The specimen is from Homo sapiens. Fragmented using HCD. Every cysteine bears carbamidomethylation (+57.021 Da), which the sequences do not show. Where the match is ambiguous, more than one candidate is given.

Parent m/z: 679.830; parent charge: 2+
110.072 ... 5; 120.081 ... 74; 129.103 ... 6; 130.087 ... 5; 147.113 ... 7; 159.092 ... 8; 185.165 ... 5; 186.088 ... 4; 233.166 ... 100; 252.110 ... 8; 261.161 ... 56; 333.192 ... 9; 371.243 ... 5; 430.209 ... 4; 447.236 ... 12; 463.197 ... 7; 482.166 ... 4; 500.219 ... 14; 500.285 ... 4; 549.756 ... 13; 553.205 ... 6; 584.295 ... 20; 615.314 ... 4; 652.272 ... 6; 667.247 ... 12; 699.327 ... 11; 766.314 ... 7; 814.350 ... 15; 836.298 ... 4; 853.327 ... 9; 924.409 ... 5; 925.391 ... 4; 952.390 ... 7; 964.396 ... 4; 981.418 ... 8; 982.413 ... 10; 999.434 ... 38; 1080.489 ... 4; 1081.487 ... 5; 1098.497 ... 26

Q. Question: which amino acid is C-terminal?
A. The residue is lysine (K).

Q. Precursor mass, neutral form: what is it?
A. In daltons, 1357.645, from (m/z − 1.00728) × 2.

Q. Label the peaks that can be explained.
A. 147.113 (y1) | 333.192 (y2) | 447.236 (y3) | 584.295 (y4) | 699.327 (y5) | 814.350 (y6) | 999.434 (y8) | 500.219 (y8++) | 1098.497 (y9) | 549.756 (y9++) | 261.161 (b2) | 129.103 (y1-H2O) | 130.087 (y1-NH3) | 430.209 (y3-NH3) | 925.391 (y7-NH3) | 463.197 (y7-NH3++) | 981.418 (y8-H2O) | 982.413 (y8-NH3) | 1080.489 (y9-H2O) | 233.166 (a2) | 186.088 (int. GQ) | 252.110 (int. HN) | 482.166 (int. DDHN) | 110.072 (imm. H) | 120.081 (imm. F) | 159.092 (imm. W) | 1081.487 (y9-H2O isotope)

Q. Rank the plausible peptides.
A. FLVGQDDHNWK
Probability: 99%

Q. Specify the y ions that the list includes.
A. y1, y2, y3, y4, y5, y6, y8 and y9.

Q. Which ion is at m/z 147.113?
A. The ion y1 gives the peak at m/z 147.113; it corresponds to the last residue (K), charge 1+.

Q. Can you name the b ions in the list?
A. b2.

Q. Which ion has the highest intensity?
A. m/z 233.166 is a2: the first 2 residues (FL), charge 1+, minus CO.